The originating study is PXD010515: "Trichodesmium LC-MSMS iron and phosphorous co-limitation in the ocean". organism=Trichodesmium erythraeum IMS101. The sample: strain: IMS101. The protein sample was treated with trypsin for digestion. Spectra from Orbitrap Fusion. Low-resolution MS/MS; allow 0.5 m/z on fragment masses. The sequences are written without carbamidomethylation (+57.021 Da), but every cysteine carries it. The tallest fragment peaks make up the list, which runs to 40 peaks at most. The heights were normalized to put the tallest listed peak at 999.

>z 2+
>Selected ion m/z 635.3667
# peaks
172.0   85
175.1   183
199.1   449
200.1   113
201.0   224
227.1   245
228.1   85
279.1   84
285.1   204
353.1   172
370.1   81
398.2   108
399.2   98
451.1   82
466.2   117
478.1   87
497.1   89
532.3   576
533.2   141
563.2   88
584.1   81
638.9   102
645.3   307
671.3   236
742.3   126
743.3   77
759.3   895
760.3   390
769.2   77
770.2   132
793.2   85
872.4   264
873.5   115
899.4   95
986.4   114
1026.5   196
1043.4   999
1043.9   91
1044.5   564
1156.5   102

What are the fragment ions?
y1 +R = 175.1; y5 = 532.3; y6 +I = 645.3; y7 +N = 759.3; y8 +I = 872.4; y9 +N = 986.4; y10 +G = 1043.4; y11 +L = 1156.5; b2 +IL = 227.1; b4 +GN = 398.2; y7-NH3 = 742.3; y10-NH3 = 1026.5; a2 = 199.1; y3-H2O or a4 = 370.1; y5 isotope = 533.2; y7-NH3 isotope = 743.3; y7 isotope = 760.3; y8 isotope = 873.5

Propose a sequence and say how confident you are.
ILGNINIGSNVR (very high)

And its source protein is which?
Serine acetyltransferase (Tery_3017, Q110A2), residues 132 to 143.